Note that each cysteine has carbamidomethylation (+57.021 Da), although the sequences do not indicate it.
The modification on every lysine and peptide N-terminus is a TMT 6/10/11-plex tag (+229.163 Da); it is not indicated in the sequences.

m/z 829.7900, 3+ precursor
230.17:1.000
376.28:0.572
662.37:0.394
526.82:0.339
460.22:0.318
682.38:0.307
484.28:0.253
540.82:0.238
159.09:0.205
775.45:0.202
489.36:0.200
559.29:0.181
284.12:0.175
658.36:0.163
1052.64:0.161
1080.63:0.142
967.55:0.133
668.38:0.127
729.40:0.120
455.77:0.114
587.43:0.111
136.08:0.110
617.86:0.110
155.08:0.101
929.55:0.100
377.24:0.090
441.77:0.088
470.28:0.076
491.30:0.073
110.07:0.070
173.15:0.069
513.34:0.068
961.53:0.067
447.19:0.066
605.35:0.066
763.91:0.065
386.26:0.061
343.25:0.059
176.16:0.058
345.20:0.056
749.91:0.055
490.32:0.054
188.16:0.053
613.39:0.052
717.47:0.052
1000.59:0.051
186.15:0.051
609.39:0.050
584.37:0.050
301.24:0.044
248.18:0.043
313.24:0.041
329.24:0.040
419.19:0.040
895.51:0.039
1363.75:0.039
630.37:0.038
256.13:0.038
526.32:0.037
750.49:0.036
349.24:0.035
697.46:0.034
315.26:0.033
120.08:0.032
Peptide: KYCGLPGEYWLGNDK
Certainty: 90%
PTMs: only the fixed ones
Calculated monoisotopic mass: 2486.3237 Da
Precursor mass error: +9.8 ppm
Explained intensity: 60%
Backbone bonds with an ion: 13 of 14
Taxon: Mus musculus
Labelled peaks: 230.17 [whole tag] | 376.28 [y1] | 662.37 [y4] | 682.38 [b8^2+] | 484.28 [b4^2+] | 540.82 [b5^2+] | 159.09 [imm. W] | 775.45 [y5] | 284.12 [int PGE] | 1052.64 [a5] | 1080.63 [b5] | 967.55 [b4] | 455.77 [b3^2+] | 587.43 [b1] | 136.08 [imm. Y] | 617.86 [b7^2+] | 155.08 [int PG] | 491.30 [y2] | 961.53 [y6] | 447.19 [int PGEY] | 605.35 [y3] | 763.91 [b9^2+] | 1363.75 [b8] | 750.49 [b2]
Likely co-fragmented peptide: DDVVAPDLDLK [z=2] - 460.22 [b2] | 489.36 [y2] | 559.29 [b3] | 658.36 [b4] | 717.47 [y4] | 729.40 [b5] | 929.55 [y6] | 1000.59 [y7]

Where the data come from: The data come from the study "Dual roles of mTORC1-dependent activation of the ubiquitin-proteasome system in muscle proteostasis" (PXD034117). The sample material stems from Mus musculus. Experimental condition: material: skeletal muscle. Enzymatic digestion was performed using trypsin. Note that the instrument was Q Exactive HF.